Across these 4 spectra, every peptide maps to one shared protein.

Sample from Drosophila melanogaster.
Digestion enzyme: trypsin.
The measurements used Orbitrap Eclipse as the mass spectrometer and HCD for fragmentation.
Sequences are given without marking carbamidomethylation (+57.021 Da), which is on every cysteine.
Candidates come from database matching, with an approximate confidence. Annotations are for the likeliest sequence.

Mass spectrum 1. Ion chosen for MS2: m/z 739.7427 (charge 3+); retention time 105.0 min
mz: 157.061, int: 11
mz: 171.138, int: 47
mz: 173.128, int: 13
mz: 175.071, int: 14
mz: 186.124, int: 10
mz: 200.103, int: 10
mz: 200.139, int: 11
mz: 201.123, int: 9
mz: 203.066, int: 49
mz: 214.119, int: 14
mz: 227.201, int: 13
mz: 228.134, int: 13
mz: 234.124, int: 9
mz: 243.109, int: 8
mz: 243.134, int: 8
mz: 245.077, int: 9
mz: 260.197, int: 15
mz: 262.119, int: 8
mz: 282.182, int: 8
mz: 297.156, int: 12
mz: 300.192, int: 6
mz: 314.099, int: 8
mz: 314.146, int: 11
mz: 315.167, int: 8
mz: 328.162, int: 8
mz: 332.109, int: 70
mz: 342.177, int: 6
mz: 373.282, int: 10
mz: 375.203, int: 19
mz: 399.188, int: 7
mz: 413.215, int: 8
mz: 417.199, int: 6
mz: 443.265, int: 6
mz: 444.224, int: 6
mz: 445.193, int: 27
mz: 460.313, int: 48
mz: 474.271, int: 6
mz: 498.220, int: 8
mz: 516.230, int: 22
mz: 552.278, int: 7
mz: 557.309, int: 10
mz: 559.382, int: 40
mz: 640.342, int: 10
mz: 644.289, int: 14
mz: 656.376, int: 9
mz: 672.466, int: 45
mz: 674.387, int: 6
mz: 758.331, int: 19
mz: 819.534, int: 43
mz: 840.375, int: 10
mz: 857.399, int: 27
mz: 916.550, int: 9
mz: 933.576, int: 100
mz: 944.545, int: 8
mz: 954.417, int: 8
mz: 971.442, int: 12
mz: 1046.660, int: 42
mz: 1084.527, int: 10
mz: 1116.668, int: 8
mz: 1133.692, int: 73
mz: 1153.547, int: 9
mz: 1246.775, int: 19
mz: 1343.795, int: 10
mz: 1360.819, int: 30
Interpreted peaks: 260.197 (y2), 373.282 (y3), 460.313 (y4), 559.382 (y5), 672.466 (y6), 819.534 (y7), 933.576 (y8), 1046.660 (y9), 1133.692 (y10), 1246.775 (y11), 1360.819 (y12), 203.066 (b2), 332.109 (b3), 445.193 (b4), 516.230 (b5), 644.289 (b6), 758.331 (b7), 857.399 (b8), 971.442 (b9), 1084.527 (b10), 916.550 (y8-NH3), 1116.668 (y10-NH3), 1343.795 (y12-NH3), 314.099 (b3-H2O), 498.220 (b5-H2O), 840.375 (b8-NH3), 954.417 (b9-NH3), 1153.547 (b11-H2O), 175.071 (a2), 417.199 (a4), 173.128 (internal LS-CO), 186.124 (internal NV-CO), 200.103 (internal AQ), 200.139 (internal NL-CO), 201.123 (internal LS), 214.119 (internal NV), 228.134 (internal NL), 234.124 (internal NF-CO), 243.109 (internal QN), 243.134 (internal EL), 245.077 (internal DE), 262.119 (internal NF), 282.182 (internal LVS-H2O), 297.156 (internal NLS-H2O), 300.192 (internal LVS), 314.146 (internal AQN), 315.167 (internal NLS), 328.162 (internal NVN), 342.177 (internal QNV), 375.203 (internal INF), 413.215 (internal AQNV), 474.271 (internal NFLV)
Sequence: SDELAQNVNLSINFLVSLLK (firm)

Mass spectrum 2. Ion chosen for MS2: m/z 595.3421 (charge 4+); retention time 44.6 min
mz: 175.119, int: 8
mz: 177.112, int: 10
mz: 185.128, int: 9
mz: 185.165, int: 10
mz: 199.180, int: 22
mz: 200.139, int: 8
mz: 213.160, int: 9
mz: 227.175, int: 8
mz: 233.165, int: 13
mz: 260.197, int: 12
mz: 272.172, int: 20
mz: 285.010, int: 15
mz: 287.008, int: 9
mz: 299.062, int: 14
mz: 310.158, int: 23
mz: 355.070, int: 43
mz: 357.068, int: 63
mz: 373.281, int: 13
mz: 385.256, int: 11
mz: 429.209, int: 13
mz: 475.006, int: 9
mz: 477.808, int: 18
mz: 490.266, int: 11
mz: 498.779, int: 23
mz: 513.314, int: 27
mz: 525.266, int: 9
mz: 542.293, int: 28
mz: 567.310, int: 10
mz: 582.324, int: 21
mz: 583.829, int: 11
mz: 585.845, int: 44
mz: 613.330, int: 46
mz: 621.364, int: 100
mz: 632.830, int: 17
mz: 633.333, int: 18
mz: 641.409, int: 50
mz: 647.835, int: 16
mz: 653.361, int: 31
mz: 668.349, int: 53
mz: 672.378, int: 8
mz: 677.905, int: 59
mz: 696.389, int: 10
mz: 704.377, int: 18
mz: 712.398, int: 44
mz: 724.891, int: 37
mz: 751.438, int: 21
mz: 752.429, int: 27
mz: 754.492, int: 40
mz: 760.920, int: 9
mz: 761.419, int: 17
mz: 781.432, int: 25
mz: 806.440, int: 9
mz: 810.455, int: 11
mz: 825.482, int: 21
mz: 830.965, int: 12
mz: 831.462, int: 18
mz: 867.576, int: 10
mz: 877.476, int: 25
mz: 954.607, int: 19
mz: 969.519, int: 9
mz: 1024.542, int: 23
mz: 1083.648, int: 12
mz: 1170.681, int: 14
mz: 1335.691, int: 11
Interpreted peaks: 175.119 (y1), 272.172 (y2), 385.256 (y3), 513.314 (y4), 641.409 (y5), 754.492 (y6), 867.576 (y7), 954.607 (y8), 477.808 (y8++), 1083.648 (y9), 1170.681 (y10), 585.845 (y10++), 621.364 (y11++), 677.905 (y12++), 751.438 (y13++), 969.519 (y17++), 806.440 (b7), 877.476 (b8), 1024.542 (b9), 542.293 (b15+++)
Sequence: KLAKSYDAFLASESLIKQIPR (firm)

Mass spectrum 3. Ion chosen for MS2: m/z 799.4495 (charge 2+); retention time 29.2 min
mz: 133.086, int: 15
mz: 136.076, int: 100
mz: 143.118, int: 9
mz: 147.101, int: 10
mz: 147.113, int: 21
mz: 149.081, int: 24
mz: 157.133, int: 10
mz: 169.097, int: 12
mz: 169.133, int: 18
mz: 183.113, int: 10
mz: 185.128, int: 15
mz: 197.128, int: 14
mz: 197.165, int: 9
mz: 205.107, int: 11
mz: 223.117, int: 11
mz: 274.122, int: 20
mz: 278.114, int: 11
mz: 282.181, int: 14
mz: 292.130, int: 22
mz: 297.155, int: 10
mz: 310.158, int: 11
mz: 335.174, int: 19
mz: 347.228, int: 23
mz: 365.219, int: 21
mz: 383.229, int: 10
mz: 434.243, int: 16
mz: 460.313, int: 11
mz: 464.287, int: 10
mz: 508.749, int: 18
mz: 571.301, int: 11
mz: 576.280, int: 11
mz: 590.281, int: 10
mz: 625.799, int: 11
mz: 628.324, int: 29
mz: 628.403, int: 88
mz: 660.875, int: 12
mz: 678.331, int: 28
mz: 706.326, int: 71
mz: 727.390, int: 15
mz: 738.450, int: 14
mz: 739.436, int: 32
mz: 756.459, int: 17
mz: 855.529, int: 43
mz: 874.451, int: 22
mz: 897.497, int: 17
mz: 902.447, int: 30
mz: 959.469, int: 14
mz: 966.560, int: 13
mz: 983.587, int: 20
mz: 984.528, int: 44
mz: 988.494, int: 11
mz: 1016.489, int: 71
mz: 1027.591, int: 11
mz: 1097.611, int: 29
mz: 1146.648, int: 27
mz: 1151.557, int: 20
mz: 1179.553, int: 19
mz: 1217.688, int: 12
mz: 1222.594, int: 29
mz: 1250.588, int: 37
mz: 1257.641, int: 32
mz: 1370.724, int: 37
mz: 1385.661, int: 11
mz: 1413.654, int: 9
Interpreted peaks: 147.113 (y1), 335.174 (y3), 434.243 (y4), 571.301 (y5), 628.324 (y6), 727.390 (y7), 897.497 (y9), 984.528 (y10), 1097.611 (y11), 1257.641 (y12), 1370.724 (y13), 1027.591 (b10), 660.875 (b13++), 1146.648 (b11-H2O)
Sequence: KVLCLSVAVGHVGMK (firm)
Apparently also in the isolation window: SRGGYGGAPVGGYAYQVQPALTVK (3+), giving 347.228 (y3), 460.313 (y4), 628.403 (y6), 706.326 (b8), 756.459 (y7), 855.529 (y8), 902.447 (b10), 959.469 (b11), 983.587 (y9), 1016.489 (b12), 1179.553 (b13), 1217.688 (y11), 1250.588 (b14), 1413.654 (b15)

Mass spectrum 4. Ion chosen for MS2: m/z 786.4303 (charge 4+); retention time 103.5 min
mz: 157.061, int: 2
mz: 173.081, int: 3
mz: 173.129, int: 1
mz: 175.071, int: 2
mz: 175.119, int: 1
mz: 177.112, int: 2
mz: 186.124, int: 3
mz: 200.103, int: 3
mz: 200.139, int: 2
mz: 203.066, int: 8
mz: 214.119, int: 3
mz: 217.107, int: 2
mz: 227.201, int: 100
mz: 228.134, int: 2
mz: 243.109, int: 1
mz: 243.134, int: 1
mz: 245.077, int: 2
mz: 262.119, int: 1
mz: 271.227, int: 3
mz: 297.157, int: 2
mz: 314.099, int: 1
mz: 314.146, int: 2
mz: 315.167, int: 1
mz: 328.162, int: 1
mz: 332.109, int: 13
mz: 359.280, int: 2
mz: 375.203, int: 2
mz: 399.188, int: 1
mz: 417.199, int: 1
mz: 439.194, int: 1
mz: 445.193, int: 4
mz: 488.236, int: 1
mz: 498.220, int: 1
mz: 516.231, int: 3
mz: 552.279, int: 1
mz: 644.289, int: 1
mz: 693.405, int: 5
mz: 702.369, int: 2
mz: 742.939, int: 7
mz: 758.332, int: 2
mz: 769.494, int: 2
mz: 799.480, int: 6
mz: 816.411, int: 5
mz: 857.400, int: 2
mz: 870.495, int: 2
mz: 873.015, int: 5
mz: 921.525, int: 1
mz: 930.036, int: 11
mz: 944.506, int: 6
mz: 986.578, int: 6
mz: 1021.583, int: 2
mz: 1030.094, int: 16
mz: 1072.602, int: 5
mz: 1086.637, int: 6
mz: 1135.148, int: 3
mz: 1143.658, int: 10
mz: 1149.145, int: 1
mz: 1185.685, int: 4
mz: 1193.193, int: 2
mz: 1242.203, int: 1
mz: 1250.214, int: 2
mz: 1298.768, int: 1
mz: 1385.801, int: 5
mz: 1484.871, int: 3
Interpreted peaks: 175.119 (y1), 702.369 (y5), 816.411 (y6), 944.506 (y7), 1072.602 (y8), 1185.685 (y9), 1298.768 (y10), 1385.801 (y11), 693.405 (y11++), 1484.871 (y12), 742.939 (y12++), 799.480 (y13++), 873.015 (y14++), 930.036 (y15++), 986.578 (y16++), 1030.094 (y17++), 1086.637 (y18++), 1143.658 (y19++), 1193.193 (y20++), 1250.214 (y21++), 203.066 (b2), 332.109 (b3), 445.193 (b4), 516.231 (b5), 644.289 (b6), 758.332 (b7), 857.400 (b8), 921.525 (y15-NH3++), 1021.583 (y17-NH3++), 1135.148 (y19-NH3++), 314.099 (b3-H2O), 498.220 (b5-H2O), 175.071 (a2), 417.199 (a4), 488.236 (a5), 186.124 (internal NV-CO), 200.103 (internal AQ), 200.139 (internal NL-CO), 214.119 (internal NV), 228.134 (internal NL), 243.109 (internal QN), 243.134 (internal EL), 245.077 (internal DE), 262.119 (internal NF), 297.157 (internal NLS-H2O), 314.146 (internal AQN), 315.167 (internal NLS), 328.162 (internal NVN), 375.203 (internal INF)
Sequence: SDELAQNVNLSINFLVSLLKKNWQNVR (firm)

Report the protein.
Large ribosomal subunit protein uL1 (RpL10Ab, Q9VTP4).

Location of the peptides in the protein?
KLAKSYDAFLASESLIKQIPR (102-122), KVLCLSVAVGHVGMK (161-175), SDELAQNVNLSINFLVSLLK (176-195), SDELAQNVNLSINFLVSLLKKNWQNVR (176-202).

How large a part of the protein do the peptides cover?
63 of 217 residues, which is 29%.